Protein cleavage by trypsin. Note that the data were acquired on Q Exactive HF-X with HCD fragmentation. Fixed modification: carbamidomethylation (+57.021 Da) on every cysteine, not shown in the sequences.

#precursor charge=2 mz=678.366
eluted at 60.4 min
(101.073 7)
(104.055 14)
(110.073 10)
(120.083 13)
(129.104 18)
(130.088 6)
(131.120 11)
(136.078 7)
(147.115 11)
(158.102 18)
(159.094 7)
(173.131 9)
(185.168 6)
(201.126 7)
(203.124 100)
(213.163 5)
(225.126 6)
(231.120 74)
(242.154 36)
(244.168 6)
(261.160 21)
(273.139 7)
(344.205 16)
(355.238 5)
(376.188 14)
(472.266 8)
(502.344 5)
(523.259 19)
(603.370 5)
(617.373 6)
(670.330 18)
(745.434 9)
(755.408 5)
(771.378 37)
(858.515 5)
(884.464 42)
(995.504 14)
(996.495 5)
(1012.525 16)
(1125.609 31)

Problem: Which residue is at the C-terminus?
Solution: Lysine [K].

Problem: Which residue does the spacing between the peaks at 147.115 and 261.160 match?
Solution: The separation is 114.045, consistent with asparagine (N) at residue mass 114.043.

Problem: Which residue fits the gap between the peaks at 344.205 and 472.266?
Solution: Difference 128.061, in line with glutamine (Q) (residue mass 128.059).

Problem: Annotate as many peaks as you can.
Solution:
- y1, 147.115
- y2, 261.160
- y3, 376.188
- y4, 523.259
- y5, 670.330
- y6, 771.378
- y7, 884.464
- y8, 1012.525
- y9, 1125.609
- b2, 231.120
- b3, 344.205
- b4, 472.266
- y1-H2O, 129.104
- y1-NH3, 130.088
- y8-NH3, 995.504
- a2, 203.124
- internal-VL-CO, 185.168
- internal-VL, 213.163
- internal-LQ, 242.154
- internal-LQL, 355.238
- imm(Q), 101.073
- imm(M), 104.055
- imm(F), 120.083

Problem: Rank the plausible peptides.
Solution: MVLQLTFFDNK (0.99)

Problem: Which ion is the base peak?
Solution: m/z 203.124 represents a2, namely the first 2 residues (MV), charge 1+, minus CO.